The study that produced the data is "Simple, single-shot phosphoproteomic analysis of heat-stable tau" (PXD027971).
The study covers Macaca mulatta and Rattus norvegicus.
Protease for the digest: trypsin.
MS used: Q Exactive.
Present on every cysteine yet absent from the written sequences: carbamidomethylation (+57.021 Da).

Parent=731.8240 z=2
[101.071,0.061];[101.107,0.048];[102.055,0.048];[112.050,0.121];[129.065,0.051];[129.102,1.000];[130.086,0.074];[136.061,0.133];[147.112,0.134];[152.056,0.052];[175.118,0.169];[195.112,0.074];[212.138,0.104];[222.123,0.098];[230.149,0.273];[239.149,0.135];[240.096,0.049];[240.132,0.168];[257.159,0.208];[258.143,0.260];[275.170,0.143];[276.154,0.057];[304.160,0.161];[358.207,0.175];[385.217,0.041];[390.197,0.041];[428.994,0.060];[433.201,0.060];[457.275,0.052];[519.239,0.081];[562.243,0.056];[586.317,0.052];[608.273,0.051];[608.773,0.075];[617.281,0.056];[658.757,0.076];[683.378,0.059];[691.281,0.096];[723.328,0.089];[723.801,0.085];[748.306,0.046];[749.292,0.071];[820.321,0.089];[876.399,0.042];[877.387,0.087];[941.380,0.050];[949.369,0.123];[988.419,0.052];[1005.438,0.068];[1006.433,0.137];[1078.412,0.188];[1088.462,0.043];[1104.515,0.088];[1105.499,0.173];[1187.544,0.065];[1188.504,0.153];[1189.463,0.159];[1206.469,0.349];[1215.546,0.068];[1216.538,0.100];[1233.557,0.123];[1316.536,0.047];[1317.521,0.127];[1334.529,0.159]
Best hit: KQQEEEEEEER
Confidence: 0.90
PTMs: none
Formula: C57H91N17O28
Calculated monoisotopic mass: 1461.6219 Da
Precursor mass error: +7.9 ppm
Matched intensity: 30%
Cleavages seen: 10 of 10
Protein's organism: Rattus norvegicus
Precursor neutral mass: 1461.633 Da
Order taken from the database: none
Marked peaks: 101.071 imm Q, 101.107 a1, 102.055 imm E, 175.118 y1, 239.149 b2-18, 240.132 b2-17, 257.159 b2, 304.160 y2, 385.217 b3, 433.201 y3, 562.243 y4, 658.757 y10-18^2, 691.281 y5, 820.321 y6, 949.369 y7, 1078.412 y8, 1206.469 y9, 1334.529 y10